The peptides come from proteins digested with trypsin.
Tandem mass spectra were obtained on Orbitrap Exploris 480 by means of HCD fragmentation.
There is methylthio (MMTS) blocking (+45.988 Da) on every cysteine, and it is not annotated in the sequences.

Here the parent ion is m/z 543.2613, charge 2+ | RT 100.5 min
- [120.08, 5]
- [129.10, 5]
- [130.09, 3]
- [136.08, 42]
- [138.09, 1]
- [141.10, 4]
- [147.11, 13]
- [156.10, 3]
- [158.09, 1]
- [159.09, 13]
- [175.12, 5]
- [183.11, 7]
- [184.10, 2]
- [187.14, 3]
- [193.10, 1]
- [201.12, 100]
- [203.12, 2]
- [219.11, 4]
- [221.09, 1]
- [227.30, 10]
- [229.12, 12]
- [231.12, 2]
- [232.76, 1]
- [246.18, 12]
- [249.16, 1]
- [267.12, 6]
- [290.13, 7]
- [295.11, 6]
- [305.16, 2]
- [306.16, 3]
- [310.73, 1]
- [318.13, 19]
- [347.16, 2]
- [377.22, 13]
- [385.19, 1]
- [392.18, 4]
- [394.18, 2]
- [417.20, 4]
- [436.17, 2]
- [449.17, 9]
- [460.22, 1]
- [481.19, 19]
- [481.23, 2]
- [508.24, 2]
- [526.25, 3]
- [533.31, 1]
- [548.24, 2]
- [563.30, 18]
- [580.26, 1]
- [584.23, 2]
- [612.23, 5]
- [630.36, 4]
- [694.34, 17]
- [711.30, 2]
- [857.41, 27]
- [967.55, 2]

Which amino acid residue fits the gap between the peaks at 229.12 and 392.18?
Gap: 163.06 | Match: tyrosine (Y) | Residue mass: 163.06

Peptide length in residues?
8 residues long.

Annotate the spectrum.
129.10,y1-H2O+
130.09,y1-NH3+
136.08,imm Y
147.11,y1+
159.09,imm W
201.12,a2+
203.12,int. MV-CO
229.12,b2+
231.12,int. MV
246.18,y2+
267.12,int. YM-CO
290.13,int. MW-CO
295.11,int. YM
318.13,int. MW
377.22,y3+
392.18,b3+
417.20,int. WMV
449.17,int. MWM
481.19,int. YMW
548.24,int. MWMV
563.30,y4+
612.23,int. YMWM
694.34,y5+
857.41,y6+

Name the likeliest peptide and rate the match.
1) DLYMWMVK [99%]